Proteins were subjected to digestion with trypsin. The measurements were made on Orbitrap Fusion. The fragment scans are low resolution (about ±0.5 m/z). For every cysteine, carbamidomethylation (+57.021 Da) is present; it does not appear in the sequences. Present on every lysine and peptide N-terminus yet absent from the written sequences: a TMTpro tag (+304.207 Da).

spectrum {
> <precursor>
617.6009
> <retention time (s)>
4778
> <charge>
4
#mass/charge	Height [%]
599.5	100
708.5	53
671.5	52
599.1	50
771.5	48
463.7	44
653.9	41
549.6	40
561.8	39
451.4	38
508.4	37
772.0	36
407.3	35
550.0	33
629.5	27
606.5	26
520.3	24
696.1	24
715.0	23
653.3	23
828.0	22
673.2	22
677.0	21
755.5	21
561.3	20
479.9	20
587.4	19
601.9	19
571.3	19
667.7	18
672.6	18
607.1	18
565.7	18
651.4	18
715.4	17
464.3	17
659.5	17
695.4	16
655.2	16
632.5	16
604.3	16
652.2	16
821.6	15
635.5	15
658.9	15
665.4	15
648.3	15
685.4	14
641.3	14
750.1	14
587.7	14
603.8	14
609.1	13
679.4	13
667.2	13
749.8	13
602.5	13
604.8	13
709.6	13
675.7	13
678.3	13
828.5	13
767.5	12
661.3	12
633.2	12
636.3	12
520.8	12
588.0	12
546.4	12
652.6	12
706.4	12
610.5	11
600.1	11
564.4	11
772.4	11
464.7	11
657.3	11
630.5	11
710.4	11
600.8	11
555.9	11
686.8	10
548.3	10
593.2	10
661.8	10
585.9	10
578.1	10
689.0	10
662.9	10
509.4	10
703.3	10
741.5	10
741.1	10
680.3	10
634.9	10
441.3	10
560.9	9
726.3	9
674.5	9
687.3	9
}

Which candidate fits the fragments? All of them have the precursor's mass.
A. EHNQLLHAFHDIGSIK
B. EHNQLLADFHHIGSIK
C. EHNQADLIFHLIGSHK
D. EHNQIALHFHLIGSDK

B.

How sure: confident
Peak assignments: 451.4 y1 | 564.4 y2 | 651.4 y3 | 708.5 y4 | 821.6 y5 | 771.5 y11^2 | 571.3 b2 | 685.4 b3 | 407.3 b4^2 | 463.7 b5^2 | 550.0 b11^3 | 709.6 y4 M+1